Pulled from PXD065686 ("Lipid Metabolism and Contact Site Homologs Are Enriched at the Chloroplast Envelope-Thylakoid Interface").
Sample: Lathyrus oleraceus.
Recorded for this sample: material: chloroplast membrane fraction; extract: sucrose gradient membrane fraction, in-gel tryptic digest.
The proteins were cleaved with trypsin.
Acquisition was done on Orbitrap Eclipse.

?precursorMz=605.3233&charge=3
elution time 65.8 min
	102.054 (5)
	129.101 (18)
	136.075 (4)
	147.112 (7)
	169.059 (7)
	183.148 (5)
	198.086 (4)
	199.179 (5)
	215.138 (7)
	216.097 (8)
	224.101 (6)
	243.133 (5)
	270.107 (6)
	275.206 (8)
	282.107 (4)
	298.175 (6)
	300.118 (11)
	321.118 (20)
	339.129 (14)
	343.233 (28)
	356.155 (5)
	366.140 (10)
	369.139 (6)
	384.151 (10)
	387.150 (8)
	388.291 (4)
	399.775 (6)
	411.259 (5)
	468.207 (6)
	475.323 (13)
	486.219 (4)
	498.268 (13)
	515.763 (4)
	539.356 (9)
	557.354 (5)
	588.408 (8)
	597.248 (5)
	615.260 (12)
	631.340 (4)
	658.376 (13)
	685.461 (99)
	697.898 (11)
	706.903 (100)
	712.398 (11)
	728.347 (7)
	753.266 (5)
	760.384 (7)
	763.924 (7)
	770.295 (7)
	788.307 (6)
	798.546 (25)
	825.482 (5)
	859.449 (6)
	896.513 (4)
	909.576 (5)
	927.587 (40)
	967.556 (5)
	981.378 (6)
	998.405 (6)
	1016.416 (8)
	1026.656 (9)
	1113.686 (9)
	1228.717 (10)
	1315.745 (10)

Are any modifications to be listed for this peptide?
No reportable modification.

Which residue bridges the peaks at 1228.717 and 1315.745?
The gap equals 87.028 and corresponds to serine (S), which has a residue mass of 87.032.

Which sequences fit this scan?
- EGTNPSDSVELPLSLKK	0.99

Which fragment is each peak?
147.112 (y1) | 275.206 (y2) | 388.291 (y3) | 475.323 (y4) | 588.408 (y5) | 685.461 (y6) | 343.233 (y6^2+) | 798.546 (y7) | 399.775 (y7^2+) | 927.587 (y8) | 1026.656 (y9) | 1113.686 (y10) | 1228.717 (y11) | 1315.745 (y12) | 658.376 (y12^2+) | 706.903 (y13^2+) | 763.924 (y14^2+) | 788.307 (b8) | 1016.416 (b10) | 129.101 (y1-H2O) | 909.576 (y8-H2O) | 697.898 (y13-H2O^2+) | 169.059 (b2-H2O) | 270.107 (b3-H2O) | 384.151 (b4-H2O) | 770.295 (b8-H2O) | 998.405 (b10-H2O) | 102.054 (a1) | 198.086 (int TN-H2O) | 215.138 (int EL-CO) | 216.097 (int TN) | 243.133 (int EL) | 282.107 (int PSD-H2O) | 298.175 (int PLS) | 300.118 (int PSD) | 387.150 (int PSDS) | 411.259 (int LPLS) | 486.219 (int PSDSV) | 539.356 (int PLSLK) | 615.260 (int PSDSVE)

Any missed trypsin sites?
1 in total, after K16.

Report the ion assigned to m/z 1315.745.
Peak m/z 1315.745 -> y12: the last 12 residues (SDSVELPLSLKK), charge 1+.

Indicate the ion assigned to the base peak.
m/z 706.903 is assigned as y13^2+, that is, the last 13 residues (PSDSVELPLSLKK), charge 2+.